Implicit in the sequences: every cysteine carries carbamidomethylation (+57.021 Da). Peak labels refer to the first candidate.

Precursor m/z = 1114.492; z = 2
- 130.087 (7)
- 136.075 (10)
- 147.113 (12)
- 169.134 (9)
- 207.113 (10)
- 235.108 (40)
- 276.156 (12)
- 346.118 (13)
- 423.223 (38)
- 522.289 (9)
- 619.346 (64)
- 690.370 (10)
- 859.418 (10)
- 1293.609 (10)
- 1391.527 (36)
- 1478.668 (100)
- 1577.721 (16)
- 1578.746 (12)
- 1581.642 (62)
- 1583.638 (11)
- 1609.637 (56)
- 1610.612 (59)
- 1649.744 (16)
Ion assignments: 147.11 = y1, 276.16 = y2, 423.22 = y3, 522.29 = y4, 619.35 = y5, 690.37 = y6, 1478.67 = y13, 1577.72 = y14, 235.11 = b2, 1391.53 = b13, 1609.64 = b15, 130.09 = y1-NH3, 207.11 = a2, 1581.64 = a15, 346.12 = internal ACN, 136.08 = Y immonium
Proposed peptides:
1) YAACNAVGQMSTDFAPVFEK with a sodium ion in place of a proton (+21.982 Da) (unlocalised): 90%
Precursor neutral mass: 2226.969 Da

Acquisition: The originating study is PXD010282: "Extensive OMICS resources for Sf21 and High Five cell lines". The study's record names Spodoptera frugiperda and Trichoplusia ni. Sample conditions: strain: High Five; material: cells; extract: tryptic peptides, high pH reversed-phase prefractionated; method: MaxQuant Andromeda peak list, HCD FTMS. Digestion: trypsin. Fragment m/z values are singly charged equivalents where a charge could be assigned, and as recorded otherwise.